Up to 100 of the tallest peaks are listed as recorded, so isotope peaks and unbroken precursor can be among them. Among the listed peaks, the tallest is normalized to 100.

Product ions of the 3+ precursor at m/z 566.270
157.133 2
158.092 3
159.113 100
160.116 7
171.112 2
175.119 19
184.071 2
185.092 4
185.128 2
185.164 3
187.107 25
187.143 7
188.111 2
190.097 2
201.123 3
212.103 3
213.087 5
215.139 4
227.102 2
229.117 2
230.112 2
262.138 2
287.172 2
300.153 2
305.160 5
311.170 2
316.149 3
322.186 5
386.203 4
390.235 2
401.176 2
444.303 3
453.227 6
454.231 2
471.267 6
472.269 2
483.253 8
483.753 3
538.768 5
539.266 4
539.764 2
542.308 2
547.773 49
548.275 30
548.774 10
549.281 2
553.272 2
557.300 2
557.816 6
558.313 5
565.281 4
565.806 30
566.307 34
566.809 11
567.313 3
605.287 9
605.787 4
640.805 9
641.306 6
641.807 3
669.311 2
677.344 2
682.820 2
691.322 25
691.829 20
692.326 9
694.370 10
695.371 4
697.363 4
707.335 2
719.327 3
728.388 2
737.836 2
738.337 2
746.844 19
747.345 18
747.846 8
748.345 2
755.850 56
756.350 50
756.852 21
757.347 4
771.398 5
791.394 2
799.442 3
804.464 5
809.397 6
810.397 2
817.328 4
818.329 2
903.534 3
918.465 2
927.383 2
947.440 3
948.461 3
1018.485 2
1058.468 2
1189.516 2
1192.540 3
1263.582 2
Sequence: SVETADERDQLMFR, 0.99
Modifications: none | Elemental formula: C70H113N21O26S | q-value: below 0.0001 | Source protein: Multidrug resistance protein MdtA-like barrel-sandwich hybrid domain-containing protein (SPO0111, Q5LWQ4) | Organism: Ruegeria pomeroyi | Observed mass: 1695.788 Da | Order not fixed by the main ion series: S1-V2, Q10-L11
Interpreted peaks: y1 175.119 | y2 322.186 | y3 453.227 | y5 694.370 | y6 809.397 | y7++ 483.253 | y8++ 547.773 | y9++ 605.287 | y10++ 640.805 | y12++ 755.850 | b2 187.107 | b3 316.149 | y1-NH3 158.092 | y2-NH3 305.160 | y5-NH3 677.344 | y7-NH3 948.461 | y8-H2O++ 538.768 | y9-NH3 1192.540 | y10-NH3 1263.582 | y11-NH3++ 682.820 | y12-H2O++ 746.844 | a2 159.113 | internal-VE-CO 201.123 | internal-VE 229.117 | internal-DER 401.176 | a2 isotope 160.116 | b2 isotope 188.111 | y3 isotope 454.231 | y7++ isotope 483.753 | y8-H2O++ isotope 539.266 | y8-H2O++ 2nd isotope 539.764 | y8++ isotope 548.275 | y8++ 2nd isotope 548.774 | y9++ isotope 605.787 | y10++ isotope 641.306 | y10++ 2nd isotope 641.807 | y5 isotope 695.371 | y12-H2O++ isotope 747.345 | y12-H2O++ 2nd isotope 747.846 | y12-H2O++ 3rd isotope 748.345 | y12++ isotope 756.350 | y12++ 2nd isotope 756.852 | y12++ 3rd isotope 757.347 | y6 isotope 810.397
Probable second peptide in the scan: LADLDDLSNR (2+), giving b2 185.128 | b3 300.153 | y6 719.327 | y8 947.440 | y9 1018.485

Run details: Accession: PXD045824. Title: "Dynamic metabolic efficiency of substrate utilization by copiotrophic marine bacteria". Species in the dataset: Alteromonas macleodii and Ruegeria pomeroyi DSS-3. Sample details: strain: DSS-3; material: cells; medium: acetate. The proteins were cleaved with trypsin. Acquisition instrument: Orbitrap Fusion.